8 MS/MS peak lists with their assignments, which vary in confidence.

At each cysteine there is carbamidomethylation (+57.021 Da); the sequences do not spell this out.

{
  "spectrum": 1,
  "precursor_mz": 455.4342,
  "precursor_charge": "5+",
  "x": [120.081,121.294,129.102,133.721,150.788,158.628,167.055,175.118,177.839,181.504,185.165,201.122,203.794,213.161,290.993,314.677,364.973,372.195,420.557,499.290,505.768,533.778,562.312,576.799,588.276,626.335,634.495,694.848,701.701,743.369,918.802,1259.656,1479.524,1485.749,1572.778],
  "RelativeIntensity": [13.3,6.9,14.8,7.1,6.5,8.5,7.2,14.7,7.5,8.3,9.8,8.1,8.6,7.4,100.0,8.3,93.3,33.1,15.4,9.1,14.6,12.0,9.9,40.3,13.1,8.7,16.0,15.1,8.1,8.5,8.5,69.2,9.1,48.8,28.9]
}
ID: MKNDVISPEFDENGRPLRR (probable, 90%)
Cleavages seen: 7 of 18; Protein: tRNA (guanine-N(7)-)-methyltransferase (trmB, P0A8I6); Position in protein: 1-19; Neutral mass: 2272.135 Da; Stretches of unproven order: M1-V5, F10-D11, E12-R18
Matched peaks: 175.118 [y1] | 499.290 [y8^2+] | 1259.656 [y10] | 420.557 [y10^3+] | 694.848 [y11^2+] | 1485.749 [y12] | 743.369 [y12^2+] | 1572.778 [y13] | 588.276 [b5] | 120.081 [F immonium]

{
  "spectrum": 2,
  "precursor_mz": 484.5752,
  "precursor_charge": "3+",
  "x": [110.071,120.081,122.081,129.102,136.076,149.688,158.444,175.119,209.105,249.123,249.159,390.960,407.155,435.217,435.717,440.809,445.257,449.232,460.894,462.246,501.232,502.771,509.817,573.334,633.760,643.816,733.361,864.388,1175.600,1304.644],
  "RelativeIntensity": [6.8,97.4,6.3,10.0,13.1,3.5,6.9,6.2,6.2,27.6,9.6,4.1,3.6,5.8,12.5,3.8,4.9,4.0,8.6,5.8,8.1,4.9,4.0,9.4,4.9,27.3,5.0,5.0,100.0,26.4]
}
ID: FEGNDTSKDAVLR (secure, 99%)
Cleavages seen: 6 of 12; Protein: Outer membrane protein assembly factor BamA (bamA, P0A942); Position in protein: 354-366; Neutral mass: 1450.704 Da; Stretches of unproven order: G3-N4, T6-K8, D9-L12
Matched peaks: 175.119 [y1] | 573.334 [y5] | 445.257 [y8^2+] | 502.771 [y9^2+] | 1175.600 [y11] | 1304.644 [y12] | 643.816 [y12-18^2+] | 249.123 [a2] | 120.081 [F immonium]

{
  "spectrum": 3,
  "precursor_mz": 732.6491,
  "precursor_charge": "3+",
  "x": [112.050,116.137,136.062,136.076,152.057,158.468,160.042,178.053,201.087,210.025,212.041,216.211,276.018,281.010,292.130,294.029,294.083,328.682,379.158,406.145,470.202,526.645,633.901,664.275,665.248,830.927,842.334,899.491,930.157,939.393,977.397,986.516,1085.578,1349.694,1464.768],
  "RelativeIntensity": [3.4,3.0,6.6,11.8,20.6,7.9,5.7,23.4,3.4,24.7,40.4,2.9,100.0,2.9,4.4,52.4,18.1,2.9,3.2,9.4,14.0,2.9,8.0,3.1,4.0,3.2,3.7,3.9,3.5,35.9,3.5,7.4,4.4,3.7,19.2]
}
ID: QYMAEVESGVYPGEEHSFH (uncertain, 60%)
Neutral mass: 2194.925 Da
Matched peaks: 842.334 [y7] | 939.393 [y8] | 470.202 [y8^2+] | 292.130 [b2] | 406.145 [b3-17] | 977.397 [b9-18] | 136.076 [Y immonium]

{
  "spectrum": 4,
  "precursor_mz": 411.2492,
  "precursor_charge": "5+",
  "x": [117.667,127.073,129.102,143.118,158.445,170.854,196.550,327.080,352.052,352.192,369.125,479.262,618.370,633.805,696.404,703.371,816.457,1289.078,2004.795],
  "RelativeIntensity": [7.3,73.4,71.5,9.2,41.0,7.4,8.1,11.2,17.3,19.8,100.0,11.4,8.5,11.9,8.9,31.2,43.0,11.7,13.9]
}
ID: VKPITLRDVTIIDDGKLR (uncertain, 60%)
Neutral mass: 2051.210 Da
Matched peaks: 158.445 [y4^3+] | 703.371 [y6] | 352.192 [y6^2+] | 816.457 [y7] | 696.404 [int. PITLRD]

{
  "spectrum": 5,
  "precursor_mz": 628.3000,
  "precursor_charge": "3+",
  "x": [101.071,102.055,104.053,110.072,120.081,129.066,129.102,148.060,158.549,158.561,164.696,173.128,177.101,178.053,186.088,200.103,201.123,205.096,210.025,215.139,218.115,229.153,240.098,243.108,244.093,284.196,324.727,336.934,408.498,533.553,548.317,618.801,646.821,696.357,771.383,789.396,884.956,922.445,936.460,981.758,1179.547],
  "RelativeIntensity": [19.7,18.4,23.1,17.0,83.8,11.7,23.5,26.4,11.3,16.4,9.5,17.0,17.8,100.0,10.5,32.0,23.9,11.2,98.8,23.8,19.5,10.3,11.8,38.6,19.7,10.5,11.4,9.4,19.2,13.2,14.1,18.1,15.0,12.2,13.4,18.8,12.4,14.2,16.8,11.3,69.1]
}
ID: VTEKETTFNELMNQQA (probable, 90%)
Cleavages seen: 6 of 15; Protein: Trigger factor (tig, P0A851); Position in protein: 417-432; Neutral mass: 1881.878 Da; Stretches of unproven order: V1-T2, E3-T7, N9-E10, M12-Q14, Q15-A16
Matched peaks: 218.115 [y2] | 201.123 [b2] | 789.396 [b7] | 936.460 [b8] | 1179.547 [b10] | 646.821 [b11^2+] | 200.103 [y2-18] | 771.383 [b7-18] | 173.128 [a2] | 101.071 [Q immonium] | 102.055 [E immonium] | 104.053 [M immonium] | 120.081 [F immonium]

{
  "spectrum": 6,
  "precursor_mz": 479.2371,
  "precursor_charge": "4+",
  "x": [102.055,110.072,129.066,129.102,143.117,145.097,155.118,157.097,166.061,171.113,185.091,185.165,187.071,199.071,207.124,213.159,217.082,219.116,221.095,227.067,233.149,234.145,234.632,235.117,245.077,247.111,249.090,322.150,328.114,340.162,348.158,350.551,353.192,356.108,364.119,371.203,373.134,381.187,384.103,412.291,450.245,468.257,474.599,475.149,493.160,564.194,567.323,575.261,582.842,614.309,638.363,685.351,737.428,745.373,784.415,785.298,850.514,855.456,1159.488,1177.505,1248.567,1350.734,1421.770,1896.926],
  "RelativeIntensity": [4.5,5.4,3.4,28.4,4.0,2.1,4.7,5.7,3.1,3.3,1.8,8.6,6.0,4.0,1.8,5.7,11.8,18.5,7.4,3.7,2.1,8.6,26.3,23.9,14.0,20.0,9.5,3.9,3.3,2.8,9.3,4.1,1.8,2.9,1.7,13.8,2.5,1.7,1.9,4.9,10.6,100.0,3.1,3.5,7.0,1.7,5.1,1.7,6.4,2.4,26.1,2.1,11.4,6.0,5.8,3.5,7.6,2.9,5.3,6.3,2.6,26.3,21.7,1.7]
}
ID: M(+15.99)TDEAGEDAKLVAVPHSK (secure, 99%)
Cleavages seen: 13 of 17; Protein: Inorganic pyrophosphatase (ppa, P0A7B0); Position in protein: 96-113; Neutral mass: 1912.919 Da; Stretches of unproven order: M1-T2, G6-E7, A9-K10, S17-K18
Matched peaks: 234.145 [y2] | 371.203 [y3] | 468.257 [y4] | 234.632 [y4^2+] | 567.323 [y5] | 638.363 [y6] | 737.428 [y7] | 850.514 [y8] | 350.551 [y10^3+] | 582.842 [y11^2+] | 1350.734 [y13] | 1421.770 [y14] | 474.599 [y14^3+] | 249.090 [b2] | 364.119 [b3] | 493.160 [b4] | 564.194 [b5] | 1177.505 [b11] | 129.102 [y1-18] | 353.192 [y3-18] | 450.245 [y4-18] | 185.091 [b2-64] | 475.149 [b4-18] | 1159.488 [b11-18] | 221.095 [a2] | 129.066 [int. AG] | 143.117 [int. VA-28] | 171.113 [int. VA] | 185.165 [int. LV-28] | 187.071 [int. GE] | 199.071 [int. TD-18] | 207.124 [int. PH-28] | 213.159 [int. LV] | 217.082 [int. TD] | 227.067 [int. DE-18] | 235.117 [int. PH] | 245.077 [int. DE] | 322.150 [int. PHS] | 373.134 [int. DEAG] | 412.291 [int. AKLV] | 102.055 [E immonium] | 110.072 [H immonium]

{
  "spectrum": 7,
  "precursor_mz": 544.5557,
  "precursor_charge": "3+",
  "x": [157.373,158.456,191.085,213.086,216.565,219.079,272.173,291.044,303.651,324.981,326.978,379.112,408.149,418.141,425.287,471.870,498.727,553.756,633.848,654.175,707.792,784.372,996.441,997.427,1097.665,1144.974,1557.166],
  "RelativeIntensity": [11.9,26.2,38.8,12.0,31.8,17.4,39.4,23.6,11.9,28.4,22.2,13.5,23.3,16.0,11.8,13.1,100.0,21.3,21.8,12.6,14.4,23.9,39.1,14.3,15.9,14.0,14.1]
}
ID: M(+15.99)ACEQPDSSSNHPR (probable, 90%)
Cleavages seen: 5 of 13; Protein: Respiratory nitrate reductase 2 alpha chain (narZ, P19319); Position in protein: 694-707; Neutral mass: 1630.645 Da; Stretches of unproven order: M1-A2, E4-Q5, P6-D7, S8-H12, P13-R14
Matched peaks: 272.173 [y2] | 784.372 [y7] | 996.441 [y9] | 498.727 [y9^2+] | 219.079 [b2] | 379.112 [b3] | 553.756 [y10-18^2+] | 191.085 [a2] | 213.086 [int. PD] | 418.141 [int. CEQ]

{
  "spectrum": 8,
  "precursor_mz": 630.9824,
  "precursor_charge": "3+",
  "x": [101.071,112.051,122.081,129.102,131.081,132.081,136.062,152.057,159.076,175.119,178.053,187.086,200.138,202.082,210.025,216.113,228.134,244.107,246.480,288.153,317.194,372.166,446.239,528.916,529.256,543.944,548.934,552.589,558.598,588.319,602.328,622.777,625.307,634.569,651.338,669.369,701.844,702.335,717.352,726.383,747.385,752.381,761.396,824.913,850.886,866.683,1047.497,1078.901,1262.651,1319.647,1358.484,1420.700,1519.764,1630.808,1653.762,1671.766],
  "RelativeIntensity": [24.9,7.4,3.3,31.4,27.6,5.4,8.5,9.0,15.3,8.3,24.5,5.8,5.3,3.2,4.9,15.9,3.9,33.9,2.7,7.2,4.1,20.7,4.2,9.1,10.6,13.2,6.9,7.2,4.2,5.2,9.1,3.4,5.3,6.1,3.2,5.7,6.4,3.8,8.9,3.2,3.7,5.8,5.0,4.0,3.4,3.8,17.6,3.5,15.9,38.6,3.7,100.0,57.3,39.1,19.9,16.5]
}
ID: GWQVTGSKTTQDGVEAAR (secure, 99%)
Cleavages seen: 11 of 17; Protein: Protein YeeZ (yeeZ, P0AD13); Position in protein: 24-41; Neutral mass: 1889.925 Da; Stretches of unproven order: G1-W2, S7-K8, T9-Q11, G13-V14
Matched peaks: 175.119 [y1] | 317.194 [y3] | 446.239 [y4] | 602.328 [y6] | 717.352 [y7] | 1047.497 [y10] | 1262.651 [y12] | 1319.647 [y13] | 1420.700 [y14] | 1519.764 [y15] | 244.107 [b2] | 372.166 [b3] | 651.338 [y13-18^2+] | 701.844 [y14-18^2+] | 702.335 [y14-17^2+] | 1630.808 [y16-17] | 216.113 [a2] | 625.307 [precursor-17^3+] | 131.081 [int. TG-28] | 159.076 [int. TG] | 200.138 [int. QV-28] | 228.134 [int. QV] | 101.071 [Q immonium]

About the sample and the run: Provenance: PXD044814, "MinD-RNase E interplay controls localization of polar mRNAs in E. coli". Taxonomy: Escherichia coli. The study asks which proteins localize E. coli mRNAs to the cell poles. Polar transcripts tagged with MS2 binding sites, or an untagged binding-site control, were expressed in a minicell-producing strain. Proteins bound to MS2-GFP were pulled down from purified minicells with anti-GFP and identified by LC-MS/MS. For digestion, trypsin was used. The instrument in this experiment was Q Exactive Plus. These are deconvoluted peaks, so an ion of higher charge, the precursor included, can appear at its 1+ m/z.